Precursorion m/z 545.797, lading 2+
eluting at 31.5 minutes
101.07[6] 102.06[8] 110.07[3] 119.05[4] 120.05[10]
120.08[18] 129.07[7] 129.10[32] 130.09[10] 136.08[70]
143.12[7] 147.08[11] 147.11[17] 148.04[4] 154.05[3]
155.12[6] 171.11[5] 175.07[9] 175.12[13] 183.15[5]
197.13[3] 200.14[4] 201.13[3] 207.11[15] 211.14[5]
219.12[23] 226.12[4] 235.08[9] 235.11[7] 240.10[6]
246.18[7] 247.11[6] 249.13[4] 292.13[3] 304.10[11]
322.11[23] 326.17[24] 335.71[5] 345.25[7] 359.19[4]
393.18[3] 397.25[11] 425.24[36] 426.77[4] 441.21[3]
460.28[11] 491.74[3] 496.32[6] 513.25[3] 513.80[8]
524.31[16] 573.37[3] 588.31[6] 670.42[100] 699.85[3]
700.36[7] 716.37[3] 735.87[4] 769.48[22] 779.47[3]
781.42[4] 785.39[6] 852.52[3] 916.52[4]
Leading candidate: SSM(ox)VPIDVVK
Assignment confidence: 99%
Runners-up: none close
Elemental formula: C47H83N11O16S
Bonds covered: 8 of 9
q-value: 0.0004
Organism: Saccharomyces cerevisiae
Precursor neutral mass: 1089.579 Da
Cleavage: one end was not made by the enzyme
Fragment assignments: 147.11 is y1 | 246.18 is y2 | 345.25 is y3 | 460.28 is y4 | 573.37 is y5 | 670.42 is y6 | 335.71 is y6^2 | 769.48 is y7 | 916.52 is y8 | 175.07 is b2 | 322.11 is b3 | 129.10 is y1-H2O | 130.09 is y1-NH3 | 852.52 is y8-CH4SO | 304.10 is b3-H2O | 781.42 is b8-CH4SO | 147.08 is a2 | 326.17 is internal PID | 425.24 is internal VPID | 524.31 is internal PIDVV

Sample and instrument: The sample was obtained from Saccharomyces cerevisiae. The study screens AMPylated (and phosphorylated) proteins in yeast mitochondria from wild-type cells and cells lacking the SelO-family AMPylase Fmp40. Percoll-purified mitochondria from both strains were analysed label-free, alongside Trx3-myc pull-downs from both backgrounds. A role for Atp16 serine 29 modification in ATP synthase coupling was then tested with point mutants. Conditions of this sample: material: mitochondria; genotype: fmp40 deletion; method: Orbitrap Exploris 480, DDA positive mode. Protease for the digest: trypsin. The spectra were recorded with HCD fragmentation.